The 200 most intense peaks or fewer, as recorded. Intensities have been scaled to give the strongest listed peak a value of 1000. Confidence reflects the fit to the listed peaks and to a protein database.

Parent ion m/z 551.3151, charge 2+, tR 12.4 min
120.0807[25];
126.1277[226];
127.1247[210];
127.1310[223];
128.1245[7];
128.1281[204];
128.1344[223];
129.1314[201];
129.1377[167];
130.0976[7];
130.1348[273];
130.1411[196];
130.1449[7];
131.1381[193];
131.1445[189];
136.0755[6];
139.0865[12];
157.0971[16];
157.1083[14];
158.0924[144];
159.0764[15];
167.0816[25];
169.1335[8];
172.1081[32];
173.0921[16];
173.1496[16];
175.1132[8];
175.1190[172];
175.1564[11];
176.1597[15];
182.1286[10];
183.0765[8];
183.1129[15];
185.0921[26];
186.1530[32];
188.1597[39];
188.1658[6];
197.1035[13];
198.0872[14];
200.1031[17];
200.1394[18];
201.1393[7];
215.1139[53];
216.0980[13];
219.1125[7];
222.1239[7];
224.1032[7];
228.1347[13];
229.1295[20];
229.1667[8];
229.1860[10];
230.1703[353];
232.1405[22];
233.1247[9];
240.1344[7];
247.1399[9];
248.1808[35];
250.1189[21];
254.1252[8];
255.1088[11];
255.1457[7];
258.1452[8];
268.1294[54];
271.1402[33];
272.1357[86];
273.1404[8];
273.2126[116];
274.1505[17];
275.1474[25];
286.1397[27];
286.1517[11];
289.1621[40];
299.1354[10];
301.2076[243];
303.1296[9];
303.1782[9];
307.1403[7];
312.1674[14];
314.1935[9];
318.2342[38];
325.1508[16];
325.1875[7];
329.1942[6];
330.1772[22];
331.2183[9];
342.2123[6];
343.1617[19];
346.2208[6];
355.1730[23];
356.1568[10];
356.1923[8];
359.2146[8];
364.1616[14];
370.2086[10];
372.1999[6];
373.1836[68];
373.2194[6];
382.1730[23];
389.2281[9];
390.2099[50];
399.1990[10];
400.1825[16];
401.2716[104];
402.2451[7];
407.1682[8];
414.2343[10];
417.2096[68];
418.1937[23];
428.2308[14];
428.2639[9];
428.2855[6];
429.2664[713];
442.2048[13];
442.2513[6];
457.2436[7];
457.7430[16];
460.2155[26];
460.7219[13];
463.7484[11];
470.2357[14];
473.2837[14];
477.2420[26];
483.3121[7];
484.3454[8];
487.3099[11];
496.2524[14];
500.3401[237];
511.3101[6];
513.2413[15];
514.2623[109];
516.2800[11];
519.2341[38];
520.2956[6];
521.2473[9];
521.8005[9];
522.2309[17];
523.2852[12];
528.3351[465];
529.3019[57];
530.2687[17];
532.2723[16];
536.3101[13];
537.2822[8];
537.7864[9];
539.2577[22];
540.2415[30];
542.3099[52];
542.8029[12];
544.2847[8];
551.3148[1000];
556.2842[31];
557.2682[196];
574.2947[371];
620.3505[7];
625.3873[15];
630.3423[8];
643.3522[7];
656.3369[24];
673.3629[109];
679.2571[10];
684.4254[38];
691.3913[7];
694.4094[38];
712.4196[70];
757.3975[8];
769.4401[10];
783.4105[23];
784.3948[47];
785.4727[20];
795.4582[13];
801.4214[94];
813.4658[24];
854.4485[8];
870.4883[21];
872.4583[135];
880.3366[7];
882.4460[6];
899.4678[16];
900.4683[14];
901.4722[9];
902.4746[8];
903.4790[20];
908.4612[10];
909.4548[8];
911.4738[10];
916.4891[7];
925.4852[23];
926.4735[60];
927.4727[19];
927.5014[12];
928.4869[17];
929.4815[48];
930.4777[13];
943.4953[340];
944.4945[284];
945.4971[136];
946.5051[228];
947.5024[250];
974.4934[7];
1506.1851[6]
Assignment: (tmt)-AQVPSTGGR (very strong)
Mods: a TMT 6/10/11-plex tag on the N-terminus | Elemental formula: C43[13C]4H81N14[15N]O15 | Calculated monoisotopic mass: 1100.6141 Da | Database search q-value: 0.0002 | Precursor neutral mass: 1100.616 Da | Order not shown by the fragments: none
Peak labels: 551.3148 [parent++], 429.2664 [b2], 528.3351 [b3], 574.2947 [y6], 230.1703 [tag ion], 130.1348 [reporter], 301.2076 [b1], 500.3401 [a3], 126.1277 [reporter], 127.1310 [reporter], 128.1344 [reporter], 127.1247 [reporter], 128.1281 [reporter], 129.1314 [reporter], 130.1411 [reporter], 557.2682 [y6-NH3], 131.1381 [reporter], 131.1445 [reporter], 175.1190 [y1], 129.1377 [reporter], 158.0924 [y1-NH3], 273.2126 [a1], 673.3629 [y7], 401.2716 [a2], 801.4214 [y8], 272.1357 [y3-NH3], 712.4196 [b5], 373.1836 [y4-NH3], 268.1294 [int. PST-H2O], 215.1139 [y2-NH3], 542.3099 [parent-H2O++], 390.2099 [y4], 784.3948 [y8-NH3], 289.1621 [y3], 694.4094 [b5-H2O], 684.4254 [a5], 556.2842 [y6-H2O], 286.1397 [int. PST], 477.2420 [y5], 185.0921 [int. PS], 460.2155 [y5-NH3], 167.0816 [int. PS-H2O], 813.4658 [b6], 656.3369 [y7-NH3], 783.4105 [y8-H2O], 232.1405 [y2], 870.4883 [b7], 785.4727 [a6], 343.1617 [int. PSTG], 200.1394 [int. QV-CO], 400.1825 [int. PSTGG], 157.0971 [int. PS-CO], 625.3873 [b4], 159.0764 [int. TG], 157.1083 [y1-H2O], 198.0872 [int. TGG-H2O], 216.0980 [int. TGG], 228.1347 [int. QV], 795.4582 [b6-H2O], 927.5014 [b8], 542.8029 [parent-NH3++], 303.1296 [int. STGG], 273.1404 [y3-NH3 isotope], 325.1875 [int. QVP], 128.1245 [reporter], 130.1449 [reporter], 372.1999 [y4-H2O], 511.3101 [b3-NH3]

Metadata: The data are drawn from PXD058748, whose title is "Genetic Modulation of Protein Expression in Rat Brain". Taxonomy: Rattus norvegicus. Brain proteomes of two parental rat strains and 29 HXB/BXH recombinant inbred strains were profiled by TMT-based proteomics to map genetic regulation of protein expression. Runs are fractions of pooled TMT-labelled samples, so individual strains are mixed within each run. Recorded for this sample: material: whole brain. Enzyme used for proteolysis: trypsin. MS/MS on Orbitrap Fusion, fragmentation by HCD.